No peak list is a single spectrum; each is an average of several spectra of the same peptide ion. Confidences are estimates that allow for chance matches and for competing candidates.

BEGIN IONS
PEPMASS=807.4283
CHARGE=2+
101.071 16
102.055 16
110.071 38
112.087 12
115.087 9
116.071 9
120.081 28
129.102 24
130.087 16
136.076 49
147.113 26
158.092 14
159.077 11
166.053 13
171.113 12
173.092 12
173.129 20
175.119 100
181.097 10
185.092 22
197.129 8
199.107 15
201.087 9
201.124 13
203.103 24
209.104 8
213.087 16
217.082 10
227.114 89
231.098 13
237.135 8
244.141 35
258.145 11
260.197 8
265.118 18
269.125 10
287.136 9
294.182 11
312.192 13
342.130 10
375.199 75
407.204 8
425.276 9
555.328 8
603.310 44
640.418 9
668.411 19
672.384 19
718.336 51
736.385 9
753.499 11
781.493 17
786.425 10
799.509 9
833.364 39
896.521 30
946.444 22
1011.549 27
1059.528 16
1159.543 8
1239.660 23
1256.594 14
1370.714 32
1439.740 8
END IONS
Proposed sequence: SRPTIIIN[Deamidated]DLDAER
Confidence in the match: 99%
Modified residues: deamidation on N8
Chemical formula: C68H116N20O25
Theoretical neutral mass: 1612.8420 Da
Matched intensity: 61%
Taxon: Escherichia coli
Residues whose order the peaks leave open: S1-R2, P3-I5, L10-D11, A12-E13
Identified fragments:
102.055	immonium E
112.087	immonium R-17
158.092	y1-17
171.113	int. PT-28
173.092	int. AE-28
175.119	y1
181.097	int. PT-18
199.107	int. PT
201.087	int. AE
227.114	b2-17
244.141	b2
287.136	y2-17
294.182	int. PTI-18
312.192	int. PTI
375.199	y3
425.276	int. PTII
555.328	b5
603.310	y5
640.418	a6
668.411	b6
718.336	y6
753.499	a7
781.493	b7
833.364	y7
896.521	b8
946.444	y8
1011.549	b9
1059.528	y9
1239.660	b11
1370.714	y12
1439.740	b13

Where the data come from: This sample is of Escherichia coli origin. Fragmented using HCD.